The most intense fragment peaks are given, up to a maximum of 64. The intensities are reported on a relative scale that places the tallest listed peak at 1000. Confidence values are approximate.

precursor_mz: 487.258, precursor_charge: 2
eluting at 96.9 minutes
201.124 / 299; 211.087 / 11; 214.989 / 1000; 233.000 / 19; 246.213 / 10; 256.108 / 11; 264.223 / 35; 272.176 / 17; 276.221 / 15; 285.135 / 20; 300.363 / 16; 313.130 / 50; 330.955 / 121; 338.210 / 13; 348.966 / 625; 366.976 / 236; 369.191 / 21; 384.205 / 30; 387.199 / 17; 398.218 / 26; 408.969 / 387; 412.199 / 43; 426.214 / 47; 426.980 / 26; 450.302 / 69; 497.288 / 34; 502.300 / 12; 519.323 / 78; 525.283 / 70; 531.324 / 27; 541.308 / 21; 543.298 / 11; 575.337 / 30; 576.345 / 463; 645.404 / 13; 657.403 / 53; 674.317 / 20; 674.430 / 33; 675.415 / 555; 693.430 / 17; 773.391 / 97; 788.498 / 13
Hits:
* SLVGS[Phospho]WLK[Label:2H(4)] (very high)
Calculated monoisotopic mass: 972.4983 Da | Bonds covered: 4 of 7 | Taxon: Homo sapiens | Measured neutral mass: 972.501 Da | Stretches of unproven order: S1-L2, G4-S5, L7-K8
Peak assignments:
- 675.415: y6-H3PO4
- 576.345: y5-H3PO4
- 201.124: b2
- 773.391: y6
- 519.323: y4-H3PO4
- 450.302: y3
- 264.223: y2
- 674.317: y5
- 387.199: y6++
- 338.210: y6-H3PO4++
- 788.498: y7-H3PO4
- 246.213: y2-H2O

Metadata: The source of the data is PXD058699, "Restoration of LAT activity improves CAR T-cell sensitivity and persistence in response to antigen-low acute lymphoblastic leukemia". The material is from Homo sapiens. The sample: strain: Jurkat (CD22BBz CAR clone) co-incubated with NALM6; material: cells; time: 15 min co-incubation; extract: phosphopeptides (TiO2 and Fe-NTA enrichment); fraction: high pH fraction 11. enzyme=trypsin. Acquisition: HCD on Q Exactive HF-X.